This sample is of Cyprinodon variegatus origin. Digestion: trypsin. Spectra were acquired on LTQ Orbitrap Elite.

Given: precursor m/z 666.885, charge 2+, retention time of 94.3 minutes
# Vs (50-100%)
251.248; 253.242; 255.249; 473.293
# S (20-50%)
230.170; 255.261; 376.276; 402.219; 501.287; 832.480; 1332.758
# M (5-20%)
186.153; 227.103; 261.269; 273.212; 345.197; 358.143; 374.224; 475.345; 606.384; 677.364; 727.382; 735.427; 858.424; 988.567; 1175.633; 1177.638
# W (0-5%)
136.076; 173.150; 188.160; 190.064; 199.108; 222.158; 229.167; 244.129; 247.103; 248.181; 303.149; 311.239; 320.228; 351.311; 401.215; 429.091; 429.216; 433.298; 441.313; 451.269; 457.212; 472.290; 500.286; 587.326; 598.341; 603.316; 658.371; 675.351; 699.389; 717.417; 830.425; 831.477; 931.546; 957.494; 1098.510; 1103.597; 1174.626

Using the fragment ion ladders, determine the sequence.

Precursor neutral mass is 1331.755 Da (m/z 666.885, charge state 2+).

In the y series, reading runs from the C-terminus and begins at water plus a proton (19.018):
y1 376.276: +357.258 = K(+229.16)
y2 475.345: +99.069 = V
y3 606.384: +131.039 = M
y4 735.427: +129.043 = E
y5 832.480: +97.053 = P
y6 931.546: +99.066 = V
y7 988.567: +57.021 = G
Remaining mass between the last y ion and MH+: 344.20 = D with the terminal +229.16

For the b series, read from the N-terminus and start from a proton (1.007):
b1 345.197: +344.190 = D with the terminal +229.16
b2 402.219: +57.022 = G
b3 501.287: +99.068 = V
b4 598.341: +97.054 = P
b5 727.382: +129.041 = E
b6 858.424: +131.042 = M
b7 957.494: +99.070 = V
Delta mass, final b ion to full peptide (MH+ minus water): 357.26 = K(+229.16)

The peptide matched here is (tmt)-DGVPEMVK(tmt); its mass is calculated as 1331.752 Da.

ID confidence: 99%
Fragment annotation:
230.170  cleaved tag
345.197  b1
358.143  internal PEM
374.224  a2
376.276  y1
402.219  b2
457.212  internal VPEM
473.293  a3
475.345  y2
501.287  b3
598.341  b4
606.384  y3
658.371  parent-NH3^2
699.389  a5
717.417  y4-H2O
727.382  b5
735.427  y4
830.425  a6
832.480  y5
858.424  b6
931.546  y6
957.494  b7
988.567  y7
1332.758  parent